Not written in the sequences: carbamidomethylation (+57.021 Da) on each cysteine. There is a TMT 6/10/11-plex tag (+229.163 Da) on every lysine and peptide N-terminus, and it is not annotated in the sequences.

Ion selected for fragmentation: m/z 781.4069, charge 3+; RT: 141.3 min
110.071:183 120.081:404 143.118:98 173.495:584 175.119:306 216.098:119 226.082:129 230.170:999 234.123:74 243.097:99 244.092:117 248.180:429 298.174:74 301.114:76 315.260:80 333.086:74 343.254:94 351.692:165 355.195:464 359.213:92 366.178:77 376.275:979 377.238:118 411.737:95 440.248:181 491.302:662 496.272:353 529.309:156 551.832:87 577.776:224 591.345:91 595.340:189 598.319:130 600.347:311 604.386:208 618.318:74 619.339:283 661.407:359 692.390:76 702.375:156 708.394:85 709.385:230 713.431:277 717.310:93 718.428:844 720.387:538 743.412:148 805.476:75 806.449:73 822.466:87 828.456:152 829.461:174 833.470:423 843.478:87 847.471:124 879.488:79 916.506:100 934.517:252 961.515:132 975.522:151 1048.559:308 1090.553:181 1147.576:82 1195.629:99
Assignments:
376.275	y1
491.302	y2
604.386	y3
661.407	y4
718.428	y5
847.471	y6
961.515	y7
1090.553	y8
1147.576	y9
377.238	b1
619.339	b3
720.387	b4
833.470	b5
934.517	b6
1048.559	b7
1195.629	b8
829.461	y6-H2O
702.375	b4-H2O
916.506	b6-H2O
591.345	a3
692.390	a4
805.476	a5
216.098	int(TN)
226.082	int(EN-H2O)
244.092	int(EN)
301.114	int(GEN)
120.081	F immonium
230.170	tag ion
Call: FNQTLTNFGENEGGIDK, near certain
Precursor error: +1.4 ppm
Share of listed intensity explained: 57%
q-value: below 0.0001
Residues the ladder does not order: N2-Q3

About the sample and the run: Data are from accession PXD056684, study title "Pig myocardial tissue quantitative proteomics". Sample organism: Sus scrofa domesticus. Sample conditions: strain: Large White; material: myocardial tissue. Digest: trypsin. Fragmentation was carried out by HCD, with Orbitrap Fusion as the instrument.